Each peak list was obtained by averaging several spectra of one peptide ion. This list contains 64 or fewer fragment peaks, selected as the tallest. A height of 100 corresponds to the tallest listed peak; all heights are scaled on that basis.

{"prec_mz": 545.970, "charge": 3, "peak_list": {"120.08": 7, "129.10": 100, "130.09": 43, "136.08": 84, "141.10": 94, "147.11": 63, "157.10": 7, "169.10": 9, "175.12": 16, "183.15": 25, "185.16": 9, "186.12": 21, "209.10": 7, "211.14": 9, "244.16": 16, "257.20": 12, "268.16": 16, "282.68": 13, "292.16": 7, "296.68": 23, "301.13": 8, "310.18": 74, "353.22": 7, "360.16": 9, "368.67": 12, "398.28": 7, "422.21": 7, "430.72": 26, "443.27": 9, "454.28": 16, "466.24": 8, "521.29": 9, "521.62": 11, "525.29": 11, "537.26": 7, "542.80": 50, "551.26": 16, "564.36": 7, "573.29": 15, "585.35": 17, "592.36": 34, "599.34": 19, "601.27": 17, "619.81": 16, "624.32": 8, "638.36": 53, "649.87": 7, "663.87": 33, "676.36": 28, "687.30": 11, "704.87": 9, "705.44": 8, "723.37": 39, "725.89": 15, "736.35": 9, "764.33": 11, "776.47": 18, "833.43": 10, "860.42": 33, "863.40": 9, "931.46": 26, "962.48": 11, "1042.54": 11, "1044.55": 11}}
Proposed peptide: K[Carbamidomethyl]VIGHLAHGNLEYK
Certainty: 0.60
Competing matches: [Carbamidomethyl]-KVIGHLAHGNLEYK (0.35)
Fragment assignments for the first candidate:
- 147.11: y1
- 310.18: y2
- 723.37: y6
- 860.42: y7
- 430.72: y7²⁺
- 931.46: y8
- 466.24: y8²⁺
- 1044.55: y9
- 619.81: y11²⁺
- 676.36: y12²⁺
- 725.89: y13²⁺
- 398.28: b3
- 592.36: b5
- 296.68: b5²⁺
- 705.44: b6
- 353.22: b6²⁺
- 776.47: b7
- 542.80: b10²⁺
- 599.34: b11²⁺
- 663.87: b12²⁺
- 129.10: y1-H2O
- 130.09: y1-NH3
- 292.16: y2-H2O
- 268.16: b2-NH3
- 257.20: a2
- 564.36: a5
- 209.10: int. AH
- 422.21: int. HGNL
- 136.08: imm(Y)

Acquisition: The sample analysed here came from Escherichia coli. Precursor fragmentation: HCD.